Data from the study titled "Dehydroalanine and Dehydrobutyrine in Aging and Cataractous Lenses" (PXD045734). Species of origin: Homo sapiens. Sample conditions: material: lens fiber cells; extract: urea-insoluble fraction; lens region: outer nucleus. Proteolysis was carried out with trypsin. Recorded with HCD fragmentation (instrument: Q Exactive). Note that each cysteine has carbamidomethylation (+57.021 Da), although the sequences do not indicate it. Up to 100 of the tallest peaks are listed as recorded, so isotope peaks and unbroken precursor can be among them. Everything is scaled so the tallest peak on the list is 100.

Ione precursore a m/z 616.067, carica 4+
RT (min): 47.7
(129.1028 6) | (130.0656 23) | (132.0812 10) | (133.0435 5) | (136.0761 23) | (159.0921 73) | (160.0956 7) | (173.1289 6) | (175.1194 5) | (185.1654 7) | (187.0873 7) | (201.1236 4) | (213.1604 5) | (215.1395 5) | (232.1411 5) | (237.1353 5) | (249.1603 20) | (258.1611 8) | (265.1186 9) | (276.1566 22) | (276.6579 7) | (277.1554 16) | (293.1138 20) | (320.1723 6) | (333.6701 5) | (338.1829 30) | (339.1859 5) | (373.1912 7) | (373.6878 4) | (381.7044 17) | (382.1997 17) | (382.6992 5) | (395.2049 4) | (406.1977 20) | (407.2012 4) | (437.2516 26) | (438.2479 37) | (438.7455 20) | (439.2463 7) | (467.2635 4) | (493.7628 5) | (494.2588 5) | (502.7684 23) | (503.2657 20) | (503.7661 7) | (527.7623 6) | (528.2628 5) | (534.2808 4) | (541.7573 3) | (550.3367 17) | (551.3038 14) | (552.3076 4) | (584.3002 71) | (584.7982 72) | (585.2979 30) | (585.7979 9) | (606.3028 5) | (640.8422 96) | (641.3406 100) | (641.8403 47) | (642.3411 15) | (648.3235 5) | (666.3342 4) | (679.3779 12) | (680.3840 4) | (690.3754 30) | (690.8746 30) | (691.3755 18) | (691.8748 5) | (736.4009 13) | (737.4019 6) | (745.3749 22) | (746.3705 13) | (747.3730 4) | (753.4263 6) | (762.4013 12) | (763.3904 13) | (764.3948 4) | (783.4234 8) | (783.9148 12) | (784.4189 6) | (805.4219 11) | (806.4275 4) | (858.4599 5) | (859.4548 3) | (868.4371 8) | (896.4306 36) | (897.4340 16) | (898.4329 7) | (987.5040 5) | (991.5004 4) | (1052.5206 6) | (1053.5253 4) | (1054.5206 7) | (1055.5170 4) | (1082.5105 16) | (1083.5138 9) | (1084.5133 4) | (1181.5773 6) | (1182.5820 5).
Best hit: SLHVLEGCWVLYELPNYRGR [0.99]
PTMs: only the fixed ones
Calculated monoisotopic mass: 2460.2372 Da
Intensity explained: 86%
Organism: Homo sapiens
Annotation: 133.0435 is imm(C(cam)) | 136.0761 is imm(Y) | 159.0921 is imm(W) | 160.0956 is imm(W) isotope | 173.1289 is a2 | 175.1194 is y1 | 185.1654 is internal VL-CO | 201.1236 is b2 | 213.1604 is internal VL | 232.1411 is y2 | 237.1353 is internal HV | 249.1603 is internal LY-CO | 265.1186 is internal YE-CO | 276.1566 is y4++ | 276.6579 is y4++ isotope | 277.1554 is internal LY | 293.1138 is internal YE | 320.1723 is b3-H2O | 338.1829 is b3 | 339.1859 is b3 isotope | 373.1912 is y6-NH3++ | 381.7044 is y6++ | 406.1977 is internal LYE | 407.2012 is internal LYE isotope | 437.2516 is b4 | 438.2479 is y7++ | 438.7455 is y7++ isotope | 439.2463 is y7++ 2nd isotope | 493.7628 is y8-H2O++ | 494.2588 is y8-NH3++ | 502.7684 is y8++ | 503.2657 is y8++ isotope | 503.7661 is y8++ 2nd isotope | 534.2808 is y4-NH3 | 541.7573 is b9++ | 550.3367 is b5 | 551.3038 is y4 | 552.3076 is y4 isotope | 584.3002 is y9++ | 584.7982 is y9++ isotope | 585.2979 is y9++ 2nd isotope | 585.7979 is y9++ 3rd isotope | 640.8422 is y10++ | 641.3406 is y10++ isotope | 641.8403 is y10++ 2nd isotope | 642.3411 is y10++ 3rd isotope | 648.3235 is y5-NH3 | 679.3779 is b6 | 680.3840 is b6 isotope | 690.3754 is y11++ | 690.8746 is y11++ isotope | 691.3755 is y11++ 2nd isotope | 691.8748 is y11++ 3rd isotope | 736.4009 is b7 | 737.4019 is b7 isotope | 745.3749 is y6-NH3 | 762.4013 is y6 | 783.4234 is y12++ | 858.4599 is y7-NH3 | 868.4371 is a8 | 896.4306 is b8 | 897.4340 is b8 isotope | 898.4329 is b8 2nd isotope | 987.5040 is y8-NH3 | 1054.5206 is a9 | 1055.5170 is a9 isotope | 1082.5105 is b9 | 1083.5138 is b9 isotope | 1084.5133 is b9 2nd isotope | 1181.5773 is b10 | 1182.5820 is b10 isotope